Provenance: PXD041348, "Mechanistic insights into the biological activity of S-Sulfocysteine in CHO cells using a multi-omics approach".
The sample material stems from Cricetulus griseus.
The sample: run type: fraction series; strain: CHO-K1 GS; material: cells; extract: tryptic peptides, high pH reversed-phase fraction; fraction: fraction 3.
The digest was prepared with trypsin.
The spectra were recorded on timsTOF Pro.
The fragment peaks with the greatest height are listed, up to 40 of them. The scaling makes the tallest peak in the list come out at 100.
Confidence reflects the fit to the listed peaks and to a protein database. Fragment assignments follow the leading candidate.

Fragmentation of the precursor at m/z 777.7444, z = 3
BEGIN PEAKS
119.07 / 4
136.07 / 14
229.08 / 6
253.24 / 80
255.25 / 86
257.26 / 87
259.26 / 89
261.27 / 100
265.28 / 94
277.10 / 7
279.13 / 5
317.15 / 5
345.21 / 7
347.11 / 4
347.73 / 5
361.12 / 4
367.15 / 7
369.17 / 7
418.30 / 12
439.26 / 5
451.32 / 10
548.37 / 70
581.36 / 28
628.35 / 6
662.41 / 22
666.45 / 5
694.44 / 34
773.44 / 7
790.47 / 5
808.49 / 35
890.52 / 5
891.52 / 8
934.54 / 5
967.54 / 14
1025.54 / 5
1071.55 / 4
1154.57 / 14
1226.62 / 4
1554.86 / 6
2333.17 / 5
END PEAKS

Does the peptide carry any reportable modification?
Yes, as follows: a TMTpro tag on the N-terminus, carbamidomethylation on C5 and a TMTpro tag on K15.

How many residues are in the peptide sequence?
Number of residues: 15.

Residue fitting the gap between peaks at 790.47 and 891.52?
That is a gap of 101.05, so it matches threonine (T) (residue mass 101.05).

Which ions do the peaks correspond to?
451.32: y_1, 548.37: y_2, 662.41: y_3, 790.47: y_4, 891.52: y_5, 418.30: b_1, 581.36: b_2, 694.44: b_3, 808.49: b_4, 1025.54: b_6, 1154.57: b_7, 773.44: y_4-NH3, 666.45: a_3, 317.15: int. SQT, 136.07: imm Y

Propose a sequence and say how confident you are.
(tmtpro)-LYLNC(cam)GEASQTQNPK(tmtpro)
Chance of being right: 99%